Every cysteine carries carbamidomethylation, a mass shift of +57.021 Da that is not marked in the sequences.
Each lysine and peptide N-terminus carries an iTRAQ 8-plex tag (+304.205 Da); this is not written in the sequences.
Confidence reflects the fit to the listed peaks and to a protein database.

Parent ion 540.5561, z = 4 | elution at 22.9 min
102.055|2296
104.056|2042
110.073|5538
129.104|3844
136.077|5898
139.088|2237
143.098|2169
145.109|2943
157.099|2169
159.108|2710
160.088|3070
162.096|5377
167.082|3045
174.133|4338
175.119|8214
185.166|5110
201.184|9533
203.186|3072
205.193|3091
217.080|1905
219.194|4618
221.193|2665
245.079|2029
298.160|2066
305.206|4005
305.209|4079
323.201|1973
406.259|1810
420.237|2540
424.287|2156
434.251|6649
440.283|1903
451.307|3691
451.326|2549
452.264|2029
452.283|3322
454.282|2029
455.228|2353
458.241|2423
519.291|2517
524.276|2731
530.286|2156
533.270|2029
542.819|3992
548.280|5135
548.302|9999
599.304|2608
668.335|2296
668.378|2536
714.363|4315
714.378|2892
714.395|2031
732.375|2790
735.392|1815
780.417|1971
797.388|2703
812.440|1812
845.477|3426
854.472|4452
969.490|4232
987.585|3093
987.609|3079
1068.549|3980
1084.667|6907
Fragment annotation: 175.119 (y1), 458.241 (y4), 987.585 (y6), 542.819 (y7++), 434.251 (b1), 548.302 (b2), 732.375 (b4), 845.477 (b5), 854.472 (y13-H2O++), 530.286 (b2-H2O), 714.378 (b4-H2O), 406.259 (a1), 102.055 (E immonium), 305.209 (intact tag)
Peptide candidates:
1) ENPSLVMPPKPADR: very strong
Mods: only the fixed ones
Bonds covered: 8 of 13

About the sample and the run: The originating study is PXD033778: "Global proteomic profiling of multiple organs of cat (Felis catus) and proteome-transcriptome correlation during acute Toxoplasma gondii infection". Sample species: Felis catus. Conditions of this sample: time: 7 days post-infection. The peptides come from proteins digested with trypsin. MS used: TripleTOF 5600.